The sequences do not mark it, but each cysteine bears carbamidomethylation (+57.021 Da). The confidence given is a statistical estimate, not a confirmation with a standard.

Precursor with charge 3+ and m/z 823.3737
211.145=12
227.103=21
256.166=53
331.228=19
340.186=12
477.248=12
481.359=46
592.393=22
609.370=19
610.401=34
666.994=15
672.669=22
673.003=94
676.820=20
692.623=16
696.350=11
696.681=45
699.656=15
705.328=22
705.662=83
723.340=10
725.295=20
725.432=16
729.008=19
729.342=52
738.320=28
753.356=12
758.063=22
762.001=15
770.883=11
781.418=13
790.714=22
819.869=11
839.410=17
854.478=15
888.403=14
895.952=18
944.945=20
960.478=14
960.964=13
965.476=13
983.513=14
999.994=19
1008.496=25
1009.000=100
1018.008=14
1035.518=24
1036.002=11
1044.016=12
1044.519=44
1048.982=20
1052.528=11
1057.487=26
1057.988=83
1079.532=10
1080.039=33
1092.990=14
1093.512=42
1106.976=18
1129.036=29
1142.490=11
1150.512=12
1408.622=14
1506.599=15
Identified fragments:
481.359 → y4
610.401 → y5 +E
725.432 → y6 +D
854.478 → y7 +E
983.513 → y8 +E
1150.512 → y9 +S[Phospho]
1106.976 → y18^2+
738.320 → y18^3+
1142.490 → y19^2+ +A
762.001 → y19^3+
256.166 → b3 +IAA
592.393 → y5-H2O
1052.528 → y9-H3PO4
725.295 → y12-H3PO4^2+
1506.599 → y13-H3PO4
819.869 → y14-H3PO4^2+
888.403 → y15-H3PO4^2+
944.945 → y16-H3PO4^2+
1057.988 → y18-H3PO4^2+
1093.512 → y19-H3PO4^2+
790.714 → prec-H3PO4^3+
331.228 → int PTK[Label:2H(4)]
340.186 → int PEL
477.248 → int PELH
609.370 → int PELHK[Label:2H(4)]
Candidate sequences:
1. IAAPELHK[Label:2H(4)]GDS[Phospho]DS[Phospho]EEDEPTK[Label:2H(4)]K[Label:2H(4)] 0.99
Formula: C96H144[2H]12N26O45P2
Monoisotopic mass: 2467.0946 Da
Mass error: +1.9 ppm
Explained intensity: 37%
Backbone bonds with an ion: 8 of 20
Protein match: Proline-rich protein PRCC (PRCC, Q92733)
Position in protein: 147-167
Residues the ladder does not order: I1-A2, P4-D12, P18-K21

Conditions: Sample from Homo sapiens. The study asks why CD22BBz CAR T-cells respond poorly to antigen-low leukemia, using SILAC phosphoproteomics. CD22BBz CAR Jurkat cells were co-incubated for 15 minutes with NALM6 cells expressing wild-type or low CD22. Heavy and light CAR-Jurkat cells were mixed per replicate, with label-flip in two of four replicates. The sample: strain: Jurkat (CD22BBz CAR clone) co-incubated with NALM6; material: cells; time: 15 min co-incubation; extract: phosphopeptides (TiO2 and Fe-NTA enrichment); fraction: high pH fraction 6. The proteins were cleaved with trypsin. Setup: Q Exactive HF-X, HCD.